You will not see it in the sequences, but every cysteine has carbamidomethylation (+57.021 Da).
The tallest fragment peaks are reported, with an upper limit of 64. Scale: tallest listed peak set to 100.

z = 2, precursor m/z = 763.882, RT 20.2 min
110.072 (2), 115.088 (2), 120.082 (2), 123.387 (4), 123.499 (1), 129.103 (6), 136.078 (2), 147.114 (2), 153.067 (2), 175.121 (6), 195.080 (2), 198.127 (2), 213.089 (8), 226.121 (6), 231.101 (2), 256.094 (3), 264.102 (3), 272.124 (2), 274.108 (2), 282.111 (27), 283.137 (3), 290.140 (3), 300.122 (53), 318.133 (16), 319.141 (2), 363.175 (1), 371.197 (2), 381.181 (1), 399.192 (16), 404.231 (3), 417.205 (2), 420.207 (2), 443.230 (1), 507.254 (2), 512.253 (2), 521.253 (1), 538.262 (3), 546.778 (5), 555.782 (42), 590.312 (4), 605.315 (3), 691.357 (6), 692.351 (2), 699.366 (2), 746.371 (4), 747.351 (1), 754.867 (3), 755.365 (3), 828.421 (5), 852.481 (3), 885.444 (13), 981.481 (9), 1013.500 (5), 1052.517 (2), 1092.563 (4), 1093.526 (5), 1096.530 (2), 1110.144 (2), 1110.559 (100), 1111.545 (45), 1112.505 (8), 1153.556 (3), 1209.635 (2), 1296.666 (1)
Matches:
1) [Acetyl]-STSVPQGHTWTQR (prob. 99%)
Calculated monoisotopic mass: 1525.7274 Da; Bond coverage: 11 of 12; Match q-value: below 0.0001; Protein match: Cytochrome c oxidase assembly factor 4 homolog, mitochondrial (COA4, Q9NYJ1); Protein's organism: Homo sapiens; Precursor neutral mass: 1525.749 Da; Order taken from the database: T11-Q12
Labelled peaks: 110.072 imm. H, 175.121 y1, 198.127 PQ-CO internal, 213.089 b2-H2O, 226.121 PQ internal, 231.101 b2, 290.140 a3, 300.122 b3-H2O, 318.133 b3, 399.192 b4-H2O, 404.231 y3, 417.205 b4, 420.207 PQGH internal, 443.230 y7(2+), 507.254 y8(2+), 521.253 PQGHT internal, 546.778 y9-H2O(2+), 555.782 y9(2+), 590.312 y4, 605.315 y10(2+), 691.357 y5, 699.366 y12(2+), 754.867 precursor-H2O(2+), 755.365 precursor-NH3(2+), 828.421 y6, 885.444 y7, 1013.500 y8, 1093.526 y9-NH3, 1110.559 y9, 1209.635 y10, 1296.666 y11

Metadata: Sampled organism(s): Homo sapiens. Conditions of this sample: strain: HK-2; material: cells. The protease here was trypsin. Note that the data were acquired on Q Exactive with HCD fragmentation.